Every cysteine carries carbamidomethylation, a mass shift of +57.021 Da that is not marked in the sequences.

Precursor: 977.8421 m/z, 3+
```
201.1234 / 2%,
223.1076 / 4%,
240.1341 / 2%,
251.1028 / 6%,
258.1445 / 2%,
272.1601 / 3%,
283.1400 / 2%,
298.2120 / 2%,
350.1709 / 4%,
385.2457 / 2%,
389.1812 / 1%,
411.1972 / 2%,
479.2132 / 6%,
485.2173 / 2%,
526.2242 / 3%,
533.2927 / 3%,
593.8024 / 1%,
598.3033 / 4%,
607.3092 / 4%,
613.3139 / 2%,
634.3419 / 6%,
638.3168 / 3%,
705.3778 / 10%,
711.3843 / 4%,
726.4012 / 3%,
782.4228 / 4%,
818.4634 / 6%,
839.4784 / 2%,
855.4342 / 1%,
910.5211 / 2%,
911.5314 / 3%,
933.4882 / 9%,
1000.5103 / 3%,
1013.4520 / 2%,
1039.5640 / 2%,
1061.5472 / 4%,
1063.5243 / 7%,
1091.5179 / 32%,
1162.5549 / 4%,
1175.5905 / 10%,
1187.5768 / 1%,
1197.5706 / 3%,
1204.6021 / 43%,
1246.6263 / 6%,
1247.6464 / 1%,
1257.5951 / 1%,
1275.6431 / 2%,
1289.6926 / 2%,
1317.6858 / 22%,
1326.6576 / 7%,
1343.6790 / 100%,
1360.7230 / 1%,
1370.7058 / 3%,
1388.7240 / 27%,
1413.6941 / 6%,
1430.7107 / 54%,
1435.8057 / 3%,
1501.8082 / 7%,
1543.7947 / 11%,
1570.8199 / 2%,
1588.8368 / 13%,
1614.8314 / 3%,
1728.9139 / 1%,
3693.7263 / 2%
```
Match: SYVEKPNCIILAISPANQDIATSDAIK - very strong, 99%
Mods: only the fixed ones; Elemental formula: C128H211N33O43S; Bond coverage: 18 of 26; From protein: Phragmoplastin DRP1C (DRP1C, Q8LF21); Position in protein: 169-195; Neutral mass: 2930.504 Da; Residues whose order the peaks leave open: S1-Y2, P6-I9, S23-K27
Assigned peaks: y5 533.29, y6 +T 634.34, y7 +A 705.38, y8 +I 818.46, y9 +D 933.49, y10 +Q 1061.55, y11 +N 1175.59, y12 +A 1246.63, y13 +P 1343.68, y14 +S 1430.71, y15 +I 1543.79, y16 +A 1614.83, b2 +SY 251.10, b3 +V 350.17, b4 +E 479.21, b5 +K 607.31, b9 1091.52, b10 +I 1204.60, b11 +L 1317.69, b12 +A 1388.72, b13 +I 1501.81, b14 +S 1588.84, y5-H2O(2+) 258.14, y13-NH3 1326.66, y14-NH3 1413.69, b10-NH3 1187.58, b10-H2O(2+) 593.80, b12-H2O 1370.71, b14-H2O 1570.82, a2 223.11, a9 1063.52, a11 1289.69, a12 1360.72, internal IS 201.12, internal AIS 272.16, internal PAN 283.14, internal ILA 298.21, internal LAIS 385.25, internal PANQ 411.20, internal PNCI 485.22, internal PANQD 526.22, internal PNCII 598.30, internal PNCIIL 711.38

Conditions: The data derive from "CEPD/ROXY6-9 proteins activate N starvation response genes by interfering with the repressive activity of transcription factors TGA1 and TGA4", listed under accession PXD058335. Taxon: Arabidopsis thaliana. Sample conditions: strain: Col-0; material: root; treatment: biotin 150 µM, 1 h; extract: streptavidin pull-down of biotinylated proteins. Digestion: trypsin. What were the spectra measured on? Q Exactive HF. Peaks come from MaxQuant's processed lists, in which most multiply charged fragments are given as 1+.